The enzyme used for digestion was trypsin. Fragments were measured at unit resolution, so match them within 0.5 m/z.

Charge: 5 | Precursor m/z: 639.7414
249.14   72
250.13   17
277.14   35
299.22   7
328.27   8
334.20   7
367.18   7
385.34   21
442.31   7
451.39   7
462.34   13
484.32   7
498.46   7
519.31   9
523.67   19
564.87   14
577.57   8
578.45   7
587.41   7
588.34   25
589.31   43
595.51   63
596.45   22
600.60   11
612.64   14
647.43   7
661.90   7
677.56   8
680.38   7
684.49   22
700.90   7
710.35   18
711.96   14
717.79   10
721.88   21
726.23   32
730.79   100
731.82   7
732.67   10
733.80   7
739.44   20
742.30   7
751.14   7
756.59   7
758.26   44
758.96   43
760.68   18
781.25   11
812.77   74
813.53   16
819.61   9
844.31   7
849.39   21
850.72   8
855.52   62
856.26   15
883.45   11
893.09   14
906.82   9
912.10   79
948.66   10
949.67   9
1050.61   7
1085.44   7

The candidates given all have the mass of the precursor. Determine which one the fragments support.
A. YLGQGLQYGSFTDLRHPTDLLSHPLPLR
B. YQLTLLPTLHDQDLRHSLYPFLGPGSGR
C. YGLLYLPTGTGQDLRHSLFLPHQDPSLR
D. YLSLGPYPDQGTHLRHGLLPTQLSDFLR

The answer is A.

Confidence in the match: 0.99
Annotation: y24^3 912.10; y21^3 812.77; a2 249.14; y5 595.51; y22^3 855.52; y20^3 758.26; y15^3 589.31; b2 277.14; y5 isotope 596.45; y3 385.34; y19^3 739.44; y9^2 523.67; y18^3 710.35; y23^3 893.09; b4 462.34; y15^2 883.45; b19^3 717.79; y6 732.67; y7 819.61; b5 519.31; y5-H2O 577.57; b15^2 850.72; y4 498.46; b3 334.20; b10-NH3 1050.61